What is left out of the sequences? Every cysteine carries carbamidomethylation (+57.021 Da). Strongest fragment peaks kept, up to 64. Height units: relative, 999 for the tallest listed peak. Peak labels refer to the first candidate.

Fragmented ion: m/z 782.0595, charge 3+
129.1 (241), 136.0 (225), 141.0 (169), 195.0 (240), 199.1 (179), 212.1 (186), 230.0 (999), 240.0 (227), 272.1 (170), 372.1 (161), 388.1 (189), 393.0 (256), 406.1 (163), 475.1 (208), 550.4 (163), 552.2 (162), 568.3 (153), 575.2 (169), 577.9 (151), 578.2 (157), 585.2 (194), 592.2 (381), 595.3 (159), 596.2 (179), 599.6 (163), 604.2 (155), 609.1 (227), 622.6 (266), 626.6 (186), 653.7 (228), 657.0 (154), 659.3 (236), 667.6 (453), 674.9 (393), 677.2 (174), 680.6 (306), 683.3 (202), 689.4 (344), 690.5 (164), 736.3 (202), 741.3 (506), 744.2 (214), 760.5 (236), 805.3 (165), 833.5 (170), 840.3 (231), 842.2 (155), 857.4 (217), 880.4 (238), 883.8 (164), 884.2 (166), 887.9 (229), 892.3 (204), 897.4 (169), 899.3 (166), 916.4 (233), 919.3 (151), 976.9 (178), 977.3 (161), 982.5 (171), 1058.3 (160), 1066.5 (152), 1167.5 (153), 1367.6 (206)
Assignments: y4 388.1 | y6 +TD 604.2 | y7 +H 741.3 | y8 +V 840.3 | y10 +LL 1066.5 | y11 +T 1167.5 | y13 +AE 1367.6 | y17²⁺ 892.3 | y19²⁺ +PA 976.9 | b2 +TQ 230.0 | b3 +Y 393.0 | b9 977.3 | b2-H2O 212.1 | Y immonium 136.0
Best match: TQYPAACNAAETLLVHTDVAAK
Certainty: 99%
Next best: none close
Formula: C101H162N28O34S
Calculated monoisotopic mass: 2343.1529 Da
Matched intensity: 27%
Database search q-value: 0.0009

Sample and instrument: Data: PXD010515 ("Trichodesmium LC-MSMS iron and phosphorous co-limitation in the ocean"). organism=Trichodesmium erythraeum IMS101. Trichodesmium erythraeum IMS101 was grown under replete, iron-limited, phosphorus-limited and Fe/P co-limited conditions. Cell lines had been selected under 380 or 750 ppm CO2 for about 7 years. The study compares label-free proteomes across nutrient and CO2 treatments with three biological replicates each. Experimental condition: strain: IMS101. Digestion protease: trypsin. Analysis was carried out on Orbitrap Fusion. Fragment tolerance: 0.5 m/z.